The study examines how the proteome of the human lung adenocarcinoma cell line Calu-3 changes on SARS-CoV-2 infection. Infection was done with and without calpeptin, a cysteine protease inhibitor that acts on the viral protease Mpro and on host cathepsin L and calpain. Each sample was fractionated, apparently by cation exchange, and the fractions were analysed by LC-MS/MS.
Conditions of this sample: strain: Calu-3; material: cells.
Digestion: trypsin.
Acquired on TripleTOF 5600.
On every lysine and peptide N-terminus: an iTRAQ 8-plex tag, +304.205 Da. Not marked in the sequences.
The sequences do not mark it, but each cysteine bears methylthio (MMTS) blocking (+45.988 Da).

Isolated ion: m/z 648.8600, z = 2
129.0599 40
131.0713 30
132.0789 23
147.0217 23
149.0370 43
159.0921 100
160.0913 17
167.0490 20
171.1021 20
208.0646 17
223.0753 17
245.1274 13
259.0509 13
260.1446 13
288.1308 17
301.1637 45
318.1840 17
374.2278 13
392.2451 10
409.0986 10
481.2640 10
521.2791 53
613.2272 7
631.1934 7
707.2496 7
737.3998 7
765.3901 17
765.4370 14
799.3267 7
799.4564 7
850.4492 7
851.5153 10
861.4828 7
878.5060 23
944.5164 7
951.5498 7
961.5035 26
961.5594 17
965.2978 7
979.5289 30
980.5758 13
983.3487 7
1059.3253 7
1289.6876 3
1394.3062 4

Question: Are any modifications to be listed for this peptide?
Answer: No, there is none to report.

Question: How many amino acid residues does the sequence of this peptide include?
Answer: The peptide has 8 residues.

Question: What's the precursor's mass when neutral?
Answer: Neutral mass = 2 × (m/z − 1.00728) = 1295.705 Da.

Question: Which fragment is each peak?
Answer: imm(W) = 159.0921, y2 = 318.1840, b1 = 392.2451, b2 = 521.2791, b5 = 878.5060, a6 = 951.5498, b6 = 979.5289

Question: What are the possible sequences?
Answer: SEPFLTWL (confident)

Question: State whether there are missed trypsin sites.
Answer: No.

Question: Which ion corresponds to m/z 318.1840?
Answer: m/z: 318.1840 | Ion: y2 | Description: the last 2 residues (WL), charge 1+

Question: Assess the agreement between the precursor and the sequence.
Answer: Against the calculated m/z of 648.8607, the error is -1.1 ppm.

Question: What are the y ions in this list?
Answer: y2.